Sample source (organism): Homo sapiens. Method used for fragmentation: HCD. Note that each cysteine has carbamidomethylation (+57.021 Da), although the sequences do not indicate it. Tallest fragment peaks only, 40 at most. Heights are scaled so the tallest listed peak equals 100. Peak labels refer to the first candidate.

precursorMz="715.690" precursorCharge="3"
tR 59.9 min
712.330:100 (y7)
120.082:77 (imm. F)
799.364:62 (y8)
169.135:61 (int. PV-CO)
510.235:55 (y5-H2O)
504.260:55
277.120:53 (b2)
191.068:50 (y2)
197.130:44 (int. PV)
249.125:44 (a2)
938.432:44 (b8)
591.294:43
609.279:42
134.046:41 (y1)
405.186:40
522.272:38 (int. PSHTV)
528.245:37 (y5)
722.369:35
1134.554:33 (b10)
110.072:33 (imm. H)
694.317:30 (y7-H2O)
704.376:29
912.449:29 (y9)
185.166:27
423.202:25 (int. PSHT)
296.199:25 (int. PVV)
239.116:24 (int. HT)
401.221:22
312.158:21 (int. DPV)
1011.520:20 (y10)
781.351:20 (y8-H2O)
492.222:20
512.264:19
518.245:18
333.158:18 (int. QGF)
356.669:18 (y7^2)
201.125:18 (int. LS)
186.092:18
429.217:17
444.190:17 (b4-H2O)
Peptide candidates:
1. FEQGFITDPVVLSPSHTVGD | 90%
Elemental formula: C97H145N23O32
Calculated monoisotopic mass: 2144.0426 Da
Intensity explained: 73%
Cleavages seen: 9 of 19
Organism: Homo sapiens
Measured neutral mass: 2144.048 Da
Order not shown by the fragments: F1-E2, Q3-D8, P9-V10, P14-S15, H16-V18